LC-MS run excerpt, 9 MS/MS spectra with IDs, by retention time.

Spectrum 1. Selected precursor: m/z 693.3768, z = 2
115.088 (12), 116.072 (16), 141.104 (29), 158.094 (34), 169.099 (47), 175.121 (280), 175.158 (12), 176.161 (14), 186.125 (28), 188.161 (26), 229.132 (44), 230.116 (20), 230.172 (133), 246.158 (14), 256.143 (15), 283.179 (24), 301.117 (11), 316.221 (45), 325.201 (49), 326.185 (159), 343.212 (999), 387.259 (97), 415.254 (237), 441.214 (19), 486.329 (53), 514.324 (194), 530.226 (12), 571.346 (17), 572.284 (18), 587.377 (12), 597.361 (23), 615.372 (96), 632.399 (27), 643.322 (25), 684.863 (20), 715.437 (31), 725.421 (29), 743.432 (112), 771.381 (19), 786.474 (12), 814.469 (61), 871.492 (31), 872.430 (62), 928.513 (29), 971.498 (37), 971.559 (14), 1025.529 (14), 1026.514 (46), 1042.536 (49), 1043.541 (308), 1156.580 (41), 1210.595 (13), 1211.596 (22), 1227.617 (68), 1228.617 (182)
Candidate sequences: {"(tmt)-NAVTQAGGDPAR": 0.99}
PTMs: a TMT 6/10/11-plex tag on the N-terminus; Calculated monoisotopic mass: 1384.7262 Da; Observed mass: 1384.739 Da
Assignments: 141.10 is int(PA-28), 158.09 is y1-17, 169.10 is int(PA), 175.12 is y1, 229.13 is y2-17, 230.12 is int(TQ), 230.17 is tag ion, 246.16 is y2, 301.12 is int(AGGD), 316.22 is a1, 325.20 is y3-18, 326.19 is y3-17, 343.21 is y3, 387.26 is a2, 415.25 is b2, 441.21 is y4-17, 486.33 is a3, 514.32 is b3, 572.28 is y6, 587.38 is a4, 597.36 is b4-18, 615.37 is b4, 643.32 is y7, 684.86 is precursor-17^2+, 715.44 is a5, 725.42 is b5-18, 743.43 is b5, 771.38 is y8, 786.47 is a6, 814.47 is b6, 871.49 is b7, 872.43 is y9, 928.51 is b8, 971.50 is y10, 1025.53 is b9-18, 1026.51 is b9-17, 1042.54 is y11, 1043.54 is b9

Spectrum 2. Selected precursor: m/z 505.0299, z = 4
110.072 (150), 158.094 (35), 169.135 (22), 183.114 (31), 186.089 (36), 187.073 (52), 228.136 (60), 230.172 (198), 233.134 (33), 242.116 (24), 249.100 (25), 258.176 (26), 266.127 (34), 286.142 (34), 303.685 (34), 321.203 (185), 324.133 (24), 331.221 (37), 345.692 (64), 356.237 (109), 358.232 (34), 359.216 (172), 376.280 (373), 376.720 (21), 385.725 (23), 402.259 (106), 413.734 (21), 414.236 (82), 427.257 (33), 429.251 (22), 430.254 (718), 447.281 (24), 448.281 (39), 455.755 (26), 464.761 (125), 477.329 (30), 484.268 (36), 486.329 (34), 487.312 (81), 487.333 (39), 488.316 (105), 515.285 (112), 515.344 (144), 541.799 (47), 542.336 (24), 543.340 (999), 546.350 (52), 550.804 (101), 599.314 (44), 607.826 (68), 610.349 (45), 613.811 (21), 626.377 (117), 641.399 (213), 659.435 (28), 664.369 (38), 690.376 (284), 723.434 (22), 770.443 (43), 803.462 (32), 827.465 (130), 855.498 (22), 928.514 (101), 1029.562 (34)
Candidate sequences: {"(tmt)-EAIM(ox)LNATTGEHQK(tmt)": 0.99}
PTMs: a TMT 6/10/11-plex tag on the N-terminus, oxidation on M4 and a TMT 6/10/11-plex tag on K14; Calculated monoisotopic mass: 2016.0716 Da; Observed mass: 2016.090 Da
Assignments: 110.07 is Imm-H, 158.09 is int(NA-28), 186.09 is int(NA), 187.07 is int(GE), 228.14 is int(LN), 230.17 is tag ion, 266.13 is int(HQ), 321.20 is y3^2+, 324.13 is int(GEH), 331.22 is a1, 359.22 is b1, 376.28 is y1, 376.72 is y4-18^2+, 385.73 is y4^2+, 402.26 is a2, 414.24 is y5^2+, 430.25 is b2, 455.76 is y6-18^2+, 464.76 is y6^2+, 486.33 is y2-18, 487.31 is y2-17, 515.29 is y7^2+, 515.34 is a3, 541.80 is y8-18^2+, 543.34 is b3, 550.80 is y8^2+, 599.31 is y9-17^2+, 607.83 is y9^2+, 626.38 is b4-64, 641.40 is y3, 664.37 is y10^2+, 690.38 is b4, 770.44 is y4, 803.46 is b5, 827.47 is y5, 928.51 is y6, 1029.56 is y7

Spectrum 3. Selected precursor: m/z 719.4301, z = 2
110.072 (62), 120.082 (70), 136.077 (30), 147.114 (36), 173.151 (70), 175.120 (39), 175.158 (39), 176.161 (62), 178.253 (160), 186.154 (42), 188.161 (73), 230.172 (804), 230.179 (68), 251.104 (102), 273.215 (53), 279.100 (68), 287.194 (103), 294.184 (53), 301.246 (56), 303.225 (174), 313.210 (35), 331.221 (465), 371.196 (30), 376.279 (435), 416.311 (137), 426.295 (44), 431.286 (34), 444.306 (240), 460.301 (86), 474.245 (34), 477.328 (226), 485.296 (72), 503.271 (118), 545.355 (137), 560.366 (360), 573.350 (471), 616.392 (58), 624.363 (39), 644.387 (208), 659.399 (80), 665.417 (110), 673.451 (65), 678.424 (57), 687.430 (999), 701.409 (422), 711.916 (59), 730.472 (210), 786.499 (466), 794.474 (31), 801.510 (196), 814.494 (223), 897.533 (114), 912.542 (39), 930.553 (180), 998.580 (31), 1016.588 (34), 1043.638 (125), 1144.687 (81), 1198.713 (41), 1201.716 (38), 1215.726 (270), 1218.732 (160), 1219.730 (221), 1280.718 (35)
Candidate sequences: {"(tmt)-TIEAGIM(ox)TK(tmt)": 0.99}
PTMs: a TMT 6/10/11-plex tag on the N-terminus, oxidation on M7 and a TMT 6/10/11-plex tag on K9; Calculated monoisotopic mass: 1436.8314 Da; Observed mass: 1436.846 Da
Assignments: 230.17 is tag ion, 303.23 is a1, 331.22 is b1, 371.20 is int(IEAG), 376.28 is y1, 416.31 is a2, 426.30 is b2-18, 444.31 is b2, 460.30 is y2-17, 477.33 is y2, 545.36 is a3, 560.37 is y3-64, 573.35 is b3, 616.39 is a4, 624.36 is y3, 644.39 is b4, 673.45 is y4-64, 687.43 is precursor-64^2+, 701.41 is b5, 730.47 is y5-64, 786.50 is a6, 794.47 is y5, 801.51 is y6-64, 814.49 is b6, 897.53 is b7-64, 930.55 is y7-64, 998.58 is b8-64, 1043.64 is y8-64

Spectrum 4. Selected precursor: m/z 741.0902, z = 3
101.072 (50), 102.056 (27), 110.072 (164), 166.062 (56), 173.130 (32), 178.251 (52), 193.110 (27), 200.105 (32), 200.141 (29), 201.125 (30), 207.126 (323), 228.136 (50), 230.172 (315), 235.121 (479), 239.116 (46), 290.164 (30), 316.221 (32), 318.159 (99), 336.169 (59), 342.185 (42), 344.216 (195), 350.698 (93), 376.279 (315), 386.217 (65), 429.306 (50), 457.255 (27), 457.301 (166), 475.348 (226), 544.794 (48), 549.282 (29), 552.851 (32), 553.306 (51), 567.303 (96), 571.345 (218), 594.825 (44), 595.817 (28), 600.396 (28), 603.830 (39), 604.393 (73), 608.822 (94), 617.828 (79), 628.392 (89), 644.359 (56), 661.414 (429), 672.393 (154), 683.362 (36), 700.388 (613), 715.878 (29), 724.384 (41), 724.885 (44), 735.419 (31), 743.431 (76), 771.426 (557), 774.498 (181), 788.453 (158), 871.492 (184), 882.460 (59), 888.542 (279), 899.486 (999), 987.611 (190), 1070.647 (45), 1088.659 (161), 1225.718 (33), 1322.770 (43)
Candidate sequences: {"(tmt)-NLNEAQPHTVNLGEVK(tmt)": 0.99}
PTMs: a TMT 6/10/11-plex tag on the N-terminus and a TMT 6/10/11-plex tag on K16; Calculated monoisotopic mass: 2220.2268 Da; Observed mass: 2220.249 Da
Assignments: 101.07 is Imm-Q, 102.06 is Imm-E, 110.07 is Imm-H, 173.13 is int(TV-28), 200.11 is int(AQ), 200.14 is int(LN-28), 201.13 is int(TV), 207.13 is int(PH-28), 228.14 is int(LN), 230.17 is tag ion, 235.12 is int(PH), 239.12 is int(HT), 316.22 is a1, 318.16 is int(PHT-18), 336.17 is int(PHT), 344.22 is b1, 376.28 is y1, 429.31 is a2, 457.30 is b2, 475.35 is y2, 549.28 is int(PHTVN), 567.30 is b8^2+, 571.35 is b3, 604.39 is y3, 608.82 is b9-18^2+, 617.83 is b9^2+, 661.41 is y4, 672.39 is a4, 683.36 is b4-17, 700.39 is b4, 724.38 is b11^2+, 724.89 is b11^2+ iso1, 735.42 is precursor-17^3+, 743.43 is a5, 771.43 is b5, 774.50 is y5, 871.49 is a6, 882.46 is b6-17, 888.54 is y6, 899.49 is b6, 987.61 is y7, 1070.65 is y8-18, 1088.66 is y8, 1225.72 is y9, 1322.77 is y10

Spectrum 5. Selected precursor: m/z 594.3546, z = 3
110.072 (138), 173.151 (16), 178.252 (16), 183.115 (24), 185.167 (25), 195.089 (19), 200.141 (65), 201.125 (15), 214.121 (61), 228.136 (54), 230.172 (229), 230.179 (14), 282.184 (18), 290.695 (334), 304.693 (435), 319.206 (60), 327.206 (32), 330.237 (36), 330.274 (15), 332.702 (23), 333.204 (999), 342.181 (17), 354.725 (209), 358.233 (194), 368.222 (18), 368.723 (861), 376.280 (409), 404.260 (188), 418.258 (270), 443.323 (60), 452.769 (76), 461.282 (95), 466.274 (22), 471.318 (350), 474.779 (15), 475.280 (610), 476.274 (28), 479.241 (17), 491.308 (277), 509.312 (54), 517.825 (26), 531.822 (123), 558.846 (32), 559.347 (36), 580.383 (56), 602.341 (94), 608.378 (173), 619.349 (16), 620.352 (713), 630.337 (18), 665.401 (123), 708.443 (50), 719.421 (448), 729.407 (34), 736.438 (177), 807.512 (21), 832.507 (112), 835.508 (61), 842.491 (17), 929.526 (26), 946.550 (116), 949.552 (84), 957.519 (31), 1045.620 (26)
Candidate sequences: {"(tmt)-QLHGAVNLVEDK(tmt)": 0.99}
PTMs: a TMT 6/10/11-plex tag on the N-terminus and a TMT 6/10/11-plex tag on K12; Calculated monoisotopic mass: 1780.0249 Da; Observed mass: 1780.042 Da
Assignments: 110.07 is Imm-H, 195.09 is int(HG), 200.14 is int(NL-28), 214.12 is int(VN), 228.14 is int(NL), 230.17 is tag ion, 304.69 is b3^2+, 327.21 is int(VNL), 330.24 is a1, 333.20 is b4^2+, 342.18 is int(GAVN), 358.23 is b1, 368.72 is b5^2+, 376.28 is y1, 418.26 is b6^2+, 443.32 is a2, 466.27 is b7-18^2+, 471.32 is b2, 475.28 is b7^2+, 491.31 is y2, 531.82 is b8^2+, 580.38 is a3, 602.34 is y3-18, 608.38 is b3, 620.35 is y3, 665.40 is b4, 708.44 is a5, 719.42 is y4, 736.44 is b5, 807.51 is a6, 832.51 is y5, 835.51 is b6, 929.53 is y6-17, 946.55 is y6, 949.55 is b7, 1045.62 is y7

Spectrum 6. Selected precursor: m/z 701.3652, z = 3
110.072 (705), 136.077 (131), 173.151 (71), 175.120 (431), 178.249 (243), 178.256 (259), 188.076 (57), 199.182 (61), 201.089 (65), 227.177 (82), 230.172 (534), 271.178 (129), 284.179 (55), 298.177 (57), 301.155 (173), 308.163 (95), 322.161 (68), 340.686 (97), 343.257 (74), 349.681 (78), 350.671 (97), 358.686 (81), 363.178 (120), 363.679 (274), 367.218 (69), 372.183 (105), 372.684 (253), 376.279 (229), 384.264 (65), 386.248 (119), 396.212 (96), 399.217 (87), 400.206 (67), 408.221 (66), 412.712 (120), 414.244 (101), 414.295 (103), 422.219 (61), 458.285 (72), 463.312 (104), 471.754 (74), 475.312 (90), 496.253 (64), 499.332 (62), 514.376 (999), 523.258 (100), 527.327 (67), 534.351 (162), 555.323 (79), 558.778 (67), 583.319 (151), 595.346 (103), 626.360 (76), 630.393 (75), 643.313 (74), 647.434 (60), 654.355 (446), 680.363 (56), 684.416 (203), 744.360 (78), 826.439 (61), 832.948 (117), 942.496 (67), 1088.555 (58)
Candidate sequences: {"(tmt)-DLHYGQAPAGAEVFNAGR": 0.90}
PTMs: a TMT 6/10/11-plex tag on the N-terminus; Calculated monoisotopic mass: 2101.0544 Da; Observed mass: 2101.074 Da
Assignments: 110.07 is Imm-H, 136.08 is Imm-Y, 175.12 is y1, 230.17 is tag ion, 298.18 is b3^2+, 399.22 is b5-18^2+, 408.22 is b5^2+, 458.29 is b2, 496.25 is y10^2+, 595.35 is b3, 1088.56 is y11

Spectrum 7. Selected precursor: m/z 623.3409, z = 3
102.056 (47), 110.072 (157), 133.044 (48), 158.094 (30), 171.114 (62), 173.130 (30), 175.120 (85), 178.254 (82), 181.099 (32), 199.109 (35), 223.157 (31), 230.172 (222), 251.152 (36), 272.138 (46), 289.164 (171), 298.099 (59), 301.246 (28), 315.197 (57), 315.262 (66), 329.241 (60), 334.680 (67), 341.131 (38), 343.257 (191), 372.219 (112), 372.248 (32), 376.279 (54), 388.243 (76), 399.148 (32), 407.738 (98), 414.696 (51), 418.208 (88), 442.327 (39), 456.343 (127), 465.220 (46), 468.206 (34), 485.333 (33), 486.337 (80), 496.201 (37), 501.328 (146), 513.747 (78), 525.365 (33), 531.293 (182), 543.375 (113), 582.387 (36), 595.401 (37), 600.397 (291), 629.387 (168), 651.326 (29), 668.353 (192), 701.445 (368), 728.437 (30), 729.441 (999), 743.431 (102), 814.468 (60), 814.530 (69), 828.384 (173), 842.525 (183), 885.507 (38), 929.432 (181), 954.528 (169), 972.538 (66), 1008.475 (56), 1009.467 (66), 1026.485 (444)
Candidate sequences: {"(tmt)-LLSGEIPTC(cam)HLENR": 0.99}
PTMs: a TMT 6/10/11-plex tag on the N-terminus and carbamidomethylation on C9; Calculated monoisotopic mass: 1866.9825 Da; Observed mass: 1867.001 Da
Assignments: 102.06 is Imm-E, 110.07 is Imm-H, 133.04 is Imm-C(cam), 158.09 is y1-17, 171.11 is int(PT-28), 175.12 is y1, 181.10 is int(PT-18), 199.11 is int(PT), 223.16 is int(HL-28), 230.17 is tag ion, 251.15 is int(HL), 272.14 is y2-17, 289.16 is y2, 298.10 is int(C(cam)H), 315.26 is a1, 334.68 is y5^2+, 343.26 is b1, 399.15 is int(TC(cam)H), 414.70 is y6^2+, 418.21 is y3, 456.34 is b2, 465.22 is y7^2+, 496.20 is int(PTC(cam)H), 513.75 is y8^2+, 525.37 is b3-18, 531.29 is y4, 543.38 is b3, 582.39 is b4-18, 600.40 is b4, 651.33 is y5-17, 668.35 is y5, 701.45 is a5, 729.44 is b5, 814.53 is a6, 828.38 is y6, 842.53 is b6, 929.43 is y7, 1008.48 is y8-18, 1009.47 is y8-17, 1026.49 is y8

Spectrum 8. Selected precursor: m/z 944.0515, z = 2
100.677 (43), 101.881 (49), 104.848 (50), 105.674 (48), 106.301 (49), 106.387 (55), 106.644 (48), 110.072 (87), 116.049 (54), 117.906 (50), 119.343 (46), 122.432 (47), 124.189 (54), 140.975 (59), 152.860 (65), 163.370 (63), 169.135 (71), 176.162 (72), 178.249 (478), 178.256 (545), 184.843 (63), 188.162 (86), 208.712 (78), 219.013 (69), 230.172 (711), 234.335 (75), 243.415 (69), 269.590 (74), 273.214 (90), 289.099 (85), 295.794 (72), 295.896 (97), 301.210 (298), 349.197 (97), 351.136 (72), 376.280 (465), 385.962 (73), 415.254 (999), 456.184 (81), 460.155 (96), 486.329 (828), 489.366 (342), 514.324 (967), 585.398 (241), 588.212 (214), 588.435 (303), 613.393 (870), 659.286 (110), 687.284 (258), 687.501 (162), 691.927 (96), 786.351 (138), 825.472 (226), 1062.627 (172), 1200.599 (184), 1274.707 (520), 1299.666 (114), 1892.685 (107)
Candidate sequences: {"(tmt)-ANVVPDSC(cam)QVVLK(tmt)": 0.99}
PTMs: a TMT 6/10/11-plex tag on the N-terminus, carbamidomethylation on C8 and a TMT 6/10/11-plex tag on K13; Calculated monoisotopic mass: 1886.0701 Da; Observed mass: 1886.088 Da
Assignments: 230.17 is tag ion, 273.21 is a1, 289.10 is int(C(cam)Q), 301.21 is b1, 376.28 is y1, 415.25 is b2, 460.16 is int(PDSC(cam)), 486.33 is a3, 489.37 is y2, 514.32 is b3, 585.40 is a4, 588.21 is int(PDSC(cam)Q), 588.44 is y3, 613.39 is b4, 687.28 is int(PDSC(cam)QV), 687.50 is y4, 825.47 is b6, 1062.63 is y7, 1200.60 is b9, 1274.71 is y9, 1299.67 is b10

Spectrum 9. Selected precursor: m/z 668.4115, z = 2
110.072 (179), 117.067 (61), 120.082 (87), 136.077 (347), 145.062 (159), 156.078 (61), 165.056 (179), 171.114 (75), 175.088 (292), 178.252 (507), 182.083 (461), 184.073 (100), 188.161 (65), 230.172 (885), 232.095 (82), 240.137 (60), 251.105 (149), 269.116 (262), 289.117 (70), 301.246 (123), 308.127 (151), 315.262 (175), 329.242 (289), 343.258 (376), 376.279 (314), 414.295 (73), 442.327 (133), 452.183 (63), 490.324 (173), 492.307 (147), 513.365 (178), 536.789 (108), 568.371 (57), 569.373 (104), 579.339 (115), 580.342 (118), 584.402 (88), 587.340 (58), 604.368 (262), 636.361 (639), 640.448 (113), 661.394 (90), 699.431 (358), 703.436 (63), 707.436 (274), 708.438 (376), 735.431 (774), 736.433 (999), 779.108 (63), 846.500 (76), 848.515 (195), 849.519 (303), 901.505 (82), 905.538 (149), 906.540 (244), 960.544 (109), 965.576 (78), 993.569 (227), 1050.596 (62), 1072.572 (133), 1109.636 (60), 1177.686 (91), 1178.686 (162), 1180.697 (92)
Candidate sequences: {"(tmt)-LFNGLADK(tmt)": 0.90}
PTMs: a TMT 6/10/11-plex tag on the N-terminus and a TMT 6/10/11-plex tag on K8; Calculated monoisotopic mass: 1334.7964 Da; Observed mass: 1334.808 Da
Assignments: 120.08 is Imm-F, 230.17 is tag ion, 315.26 is a1, 343.26 is b1, 376.28 is y1, 490.32 is b2, 587.34 is b3-17, 604.37 is b3, 661.39 is b4, 846.50 is y6, 960.54 is b7, 993.57 is y7

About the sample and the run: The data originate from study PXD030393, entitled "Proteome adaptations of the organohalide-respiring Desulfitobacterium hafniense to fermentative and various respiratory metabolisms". In terms of species, the sample is from Desulfitobacterium hafniense DCB-2. Experimental condition: strain: DCB-2; material: cells; extract: OFF-Gel peptide fraction; fraction: 05. Digestion of the proteins employed trypsin. Run on Orbitrap Fusion Lumos, fragmented with HCD.